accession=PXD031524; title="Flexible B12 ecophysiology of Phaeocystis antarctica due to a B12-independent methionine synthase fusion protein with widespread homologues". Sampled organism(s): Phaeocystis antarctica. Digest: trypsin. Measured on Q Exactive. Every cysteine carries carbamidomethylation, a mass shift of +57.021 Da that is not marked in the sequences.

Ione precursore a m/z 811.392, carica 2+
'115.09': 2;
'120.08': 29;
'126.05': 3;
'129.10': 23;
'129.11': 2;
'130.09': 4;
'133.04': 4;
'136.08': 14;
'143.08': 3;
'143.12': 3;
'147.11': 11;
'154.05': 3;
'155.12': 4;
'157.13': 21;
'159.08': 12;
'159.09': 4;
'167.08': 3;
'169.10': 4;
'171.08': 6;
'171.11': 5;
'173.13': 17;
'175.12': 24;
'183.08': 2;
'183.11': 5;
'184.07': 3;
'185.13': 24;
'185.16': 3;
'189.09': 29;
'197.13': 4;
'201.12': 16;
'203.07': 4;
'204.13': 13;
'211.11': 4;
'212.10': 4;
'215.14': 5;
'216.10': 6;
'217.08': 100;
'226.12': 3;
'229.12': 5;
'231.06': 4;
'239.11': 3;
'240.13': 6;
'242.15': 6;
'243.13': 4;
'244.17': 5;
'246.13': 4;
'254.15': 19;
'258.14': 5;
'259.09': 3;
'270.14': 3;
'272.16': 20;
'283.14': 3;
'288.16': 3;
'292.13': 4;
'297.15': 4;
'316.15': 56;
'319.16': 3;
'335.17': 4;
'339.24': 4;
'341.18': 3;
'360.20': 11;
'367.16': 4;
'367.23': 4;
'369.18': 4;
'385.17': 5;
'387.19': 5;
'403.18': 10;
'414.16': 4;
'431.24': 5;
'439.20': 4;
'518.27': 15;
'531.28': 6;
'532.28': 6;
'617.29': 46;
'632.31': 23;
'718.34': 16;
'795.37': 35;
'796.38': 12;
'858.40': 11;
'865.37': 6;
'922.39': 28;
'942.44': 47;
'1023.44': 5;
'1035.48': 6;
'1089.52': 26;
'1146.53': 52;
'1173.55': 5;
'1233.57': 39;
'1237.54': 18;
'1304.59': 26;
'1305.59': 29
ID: ALSLSDLGM[Oxidation]TPNSDGK
How sure: 0.99
Other contenders: -
Molecular formula: C66H112N18O27S
Intensity explained: 27%
Cleavages seen: 11 of 15
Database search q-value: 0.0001
Protein match: Ribosome recycling factor domain-containing protein (PANT1444_LOCUS6388, A0A7S0EBF2)
Precursor neutral mass: 1620.769 Da
Stretches of unproven order: A1-L2, S5-D6, P11-S13
Fragment annotation: 147.11 y1 +K, 204.13 y2 +G, 319.16 y3 +D, 617.29 y6 +PNS, 718.34 y7 +T, 865.37 y8 +M[Oxidation], 922.39 y9 +G, 1035.48 y10 +L, 1237.54 y12 +SD, 185.13 b2 +AL, 272.16 b3 +S, 129.10 y1-H2O, 130.09 y1-NH3, 858.40 y9-CH4SO, 254.15 b3-H2O, 367.23 b4-H2O, 157.13 a2, 244.17 a3, 270.14 internal-SLS-H2O, 288.16 internal-SLS, 403.18 internal-SLSD, 414.16 internal-PNSD
Probably mixed in: SEVASGFFYNSAGQR, charge 2, m/z 810.37; its peaks: 175.12 y1, 217.08 b2, 316.15 b3, 360.20 y3, 387.19 b4, 431.24 y4, 518.27 y5, 632.31 y6, 795.37 y7, 942.44 y8, 1146.53 y10, 1233.57 y11, 1304.59 y12